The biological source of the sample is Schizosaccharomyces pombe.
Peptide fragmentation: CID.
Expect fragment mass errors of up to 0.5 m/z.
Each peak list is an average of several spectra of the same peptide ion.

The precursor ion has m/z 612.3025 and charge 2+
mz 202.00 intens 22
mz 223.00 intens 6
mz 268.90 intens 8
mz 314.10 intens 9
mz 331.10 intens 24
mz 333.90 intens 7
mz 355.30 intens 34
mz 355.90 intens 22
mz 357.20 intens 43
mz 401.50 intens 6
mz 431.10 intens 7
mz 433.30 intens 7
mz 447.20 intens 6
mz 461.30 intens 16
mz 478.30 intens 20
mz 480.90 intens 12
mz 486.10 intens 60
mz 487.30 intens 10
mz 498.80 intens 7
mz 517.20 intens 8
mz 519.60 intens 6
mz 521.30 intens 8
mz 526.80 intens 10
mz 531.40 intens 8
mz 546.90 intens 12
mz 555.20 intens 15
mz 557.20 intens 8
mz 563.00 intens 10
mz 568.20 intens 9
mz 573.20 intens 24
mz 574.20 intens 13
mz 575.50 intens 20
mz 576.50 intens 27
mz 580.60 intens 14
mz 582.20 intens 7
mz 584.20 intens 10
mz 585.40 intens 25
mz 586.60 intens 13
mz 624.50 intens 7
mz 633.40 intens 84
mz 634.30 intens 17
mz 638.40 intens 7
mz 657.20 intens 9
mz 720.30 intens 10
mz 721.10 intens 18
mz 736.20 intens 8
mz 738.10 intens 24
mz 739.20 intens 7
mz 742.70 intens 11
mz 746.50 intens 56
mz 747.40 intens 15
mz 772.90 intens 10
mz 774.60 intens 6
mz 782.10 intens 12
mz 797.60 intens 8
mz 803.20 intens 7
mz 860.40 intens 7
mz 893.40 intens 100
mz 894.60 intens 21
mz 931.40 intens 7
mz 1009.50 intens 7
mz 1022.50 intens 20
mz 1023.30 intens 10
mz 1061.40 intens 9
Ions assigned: 486.10 (y4), 633.40 (y5), 746.50 (y6), 893.40 (y7), 447.20 (y7²⁺), 1022.50 (y8), 555.20 (y9²⁺), 202.00 (b2), 331.10 (b3), 478.30 (b4), 738.10 (b6), 314.10 (b3-NH3), 461.30 (b4-NH3), 573.20 (b5-H2O), 720.30 (b6-H2O), 931.40 (b8-NH3), 487.30 (y4 M+1), 634.30 (y5 M+1), 739.20 (b6 M+1), 747.40 (y6 M+1), 894.60 (y7 M+1)
Proposed peptides: {"NSEFIM[+15.9949]PIEK": "confident, 99%"}
Molecular formula: C54H86N12O18S
Calculated mass: 1222.5904 Da
Cleavages seen: 6 of 9
Source protein: Probable thymidylate synthase (SPAC15E1.04, Q9UTI7)
Position in protein: 178-187